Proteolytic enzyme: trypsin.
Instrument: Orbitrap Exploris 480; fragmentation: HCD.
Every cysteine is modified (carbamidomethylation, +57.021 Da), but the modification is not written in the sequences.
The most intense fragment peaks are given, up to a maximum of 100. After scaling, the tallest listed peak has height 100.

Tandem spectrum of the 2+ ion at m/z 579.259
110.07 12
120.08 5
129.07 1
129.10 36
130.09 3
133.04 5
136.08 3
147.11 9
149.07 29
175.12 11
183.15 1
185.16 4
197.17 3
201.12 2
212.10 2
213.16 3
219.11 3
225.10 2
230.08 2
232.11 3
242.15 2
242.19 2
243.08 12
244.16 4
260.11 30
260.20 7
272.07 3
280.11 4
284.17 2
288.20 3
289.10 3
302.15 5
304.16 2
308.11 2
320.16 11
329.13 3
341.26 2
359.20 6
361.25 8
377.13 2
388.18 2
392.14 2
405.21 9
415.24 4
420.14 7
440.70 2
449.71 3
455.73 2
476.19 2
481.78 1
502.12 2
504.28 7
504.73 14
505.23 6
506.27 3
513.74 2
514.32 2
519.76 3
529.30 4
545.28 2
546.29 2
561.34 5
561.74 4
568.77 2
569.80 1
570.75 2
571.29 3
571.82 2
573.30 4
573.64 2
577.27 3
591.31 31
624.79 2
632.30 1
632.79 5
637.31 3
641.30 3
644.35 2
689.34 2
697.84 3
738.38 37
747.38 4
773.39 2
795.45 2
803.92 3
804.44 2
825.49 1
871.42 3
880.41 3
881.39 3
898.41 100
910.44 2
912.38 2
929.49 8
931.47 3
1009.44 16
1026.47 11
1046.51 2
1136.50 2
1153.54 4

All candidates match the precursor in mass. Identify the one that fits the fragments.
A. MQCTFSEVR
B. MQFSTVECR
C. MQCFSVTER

The answer is C, MQCFSVTER.

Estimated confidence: high, 99%
Annotation: 120.08 = imm(F) | 133.04 = imm(C(cam)) | 175.12 = y1 | 201.12 = internal VT | 232.11 = a2 | 243.08 = b2-NH3 | 260.11 = b2 | 280.11 = internal CF-CO | 289.10 = internal QC | 304.16 = y2 | 308.11 = internal CF | 388.18 = y3-NH3 | 392.14 = a3 | 405.21 = y3 | 420.14 = b3 | 440.70 = y7-H2O²⁺ | 449.71 = y7²⁺ | 504.28 = y4 | 504.73 = y8-H2O²⁺ | 505.23 = y8-NH3²⁺ | 513.74 = y8²⁺ | 573.30 = y5-H2O | 591.31 = y5 | 738.38 = y6 | 880.41 = y7-H2O | 898.41 = y7 | 1009.44 = y8-NH3 | 1026.47 = y8